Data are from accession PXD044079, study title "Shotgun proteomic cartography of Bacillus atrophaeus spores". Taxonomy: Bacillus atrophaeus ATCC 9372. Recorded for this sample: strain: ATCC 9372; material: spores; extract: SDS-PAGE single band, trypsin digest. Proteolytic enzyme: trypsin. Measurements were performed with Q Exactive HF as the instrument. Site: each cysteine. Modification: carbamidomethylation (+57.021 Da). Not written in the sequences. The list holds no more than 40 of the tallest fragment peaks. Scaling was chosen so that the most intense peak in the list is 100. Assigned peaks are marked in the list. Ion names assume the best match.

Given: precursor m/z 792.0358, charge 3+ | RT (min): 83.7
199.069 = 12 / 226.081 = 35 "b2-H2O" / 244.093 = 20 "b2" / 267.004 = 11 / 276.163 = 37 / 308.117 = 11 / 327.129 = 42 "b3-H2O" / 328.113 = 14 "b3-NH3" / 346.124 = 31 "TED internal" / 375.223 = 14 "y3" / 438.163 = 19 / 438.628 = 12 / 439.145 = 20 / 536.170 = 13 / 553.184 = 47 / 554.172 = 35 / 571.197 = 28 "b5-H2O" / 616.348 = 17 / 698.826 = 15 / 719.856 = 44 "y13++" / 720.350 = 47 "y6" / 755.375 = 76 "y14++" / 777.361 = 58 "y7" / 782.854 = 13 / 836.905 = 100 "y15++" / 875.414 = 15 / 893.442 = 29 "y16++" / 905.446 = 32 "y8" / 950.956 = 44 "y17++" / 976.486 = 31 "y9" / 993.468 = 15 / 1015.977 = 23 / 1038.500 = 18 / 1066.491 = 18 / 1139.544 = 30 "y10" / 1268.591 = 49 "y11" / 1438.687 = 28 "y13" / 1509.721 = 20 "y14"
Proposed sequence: ENTEDIYAGIEYAKGSEEVEK
Posterior probability: 99%
Chemical formula: C102H156N24O41
Calculated monoisotopic mass: 2373.0860 Da
Mass error: -0.2 ppm
Intensity explained: 69%
Species: Bacillus atrophaeus
Precursor neutral mass: 2373.086 Da
Stretches of unproven order: E1-N2, T3-E4, G9-I10, S16-E18, V19-K21